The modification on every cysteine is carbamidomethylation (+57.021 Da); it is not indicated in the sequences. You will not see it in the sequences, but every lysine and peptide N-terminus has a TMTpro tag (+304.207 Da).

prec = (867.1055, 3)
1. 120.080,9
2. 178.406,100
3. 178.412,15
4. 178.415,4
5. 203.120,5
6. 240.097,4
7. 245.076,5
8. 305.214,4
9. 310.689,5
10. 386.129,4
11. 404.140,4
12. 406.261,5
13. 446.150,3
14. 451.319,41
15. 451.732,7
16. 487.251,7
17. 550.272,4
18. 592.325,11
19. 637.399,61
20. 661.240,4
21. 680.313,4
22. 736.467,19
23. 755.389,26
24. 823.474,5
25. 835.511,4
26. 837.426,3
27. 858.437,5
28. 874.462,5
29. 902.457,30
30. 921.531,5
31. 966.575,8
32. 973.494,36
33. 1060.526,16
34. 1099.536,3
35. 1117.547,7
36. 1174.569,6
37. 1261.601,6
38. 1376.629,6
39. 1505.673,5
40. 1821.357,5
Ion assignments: 120.080 is immonium F; 245.076 is DE internal; 305.214 is cleaved tag; 310.689 is y2-NH3^2+; 406.261 is b1; 451.319 is y1; 592.325 is b3; 637.399 is y2; 736.467 is y3; 755.389 is b4; 874.462 is a5; 902.457 is b5; 966.575 is y5; 973.494 is b6; 1060.526 is b7; 1099.536 is b8-H2O; 1117.547 is b8; 1174.569 is b9; 1261.601 is b10; 1376.629 is b11; 1505.673 is b12
Match: TGEYFASGGSDEQVMVWK
Conf.: secure
Modified residues: only the fixed ones
Formula: C104[13C]14H177N23[15N]4O36S
Calculated monoisotopic mass: 2598.2921 Da
Mass error: +1.0 ppm
Share of listed intensity explained: 62%
Backbone bonds with an ion: 15 of 17
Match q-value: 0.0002
Source protein: POC1 centriolar protein homolog A (POC1A, Q8NBT0)
Observed mass: 2598.295 Da

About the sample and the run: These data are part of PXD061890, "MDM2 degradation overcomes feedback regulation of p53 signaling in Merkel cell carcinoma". The origin of the sample is Homo sapiens. Peptides were generated by digestion with trypsin. The instrument was Orbitrap Fusion Lumos, and the fragmentation method was HCD.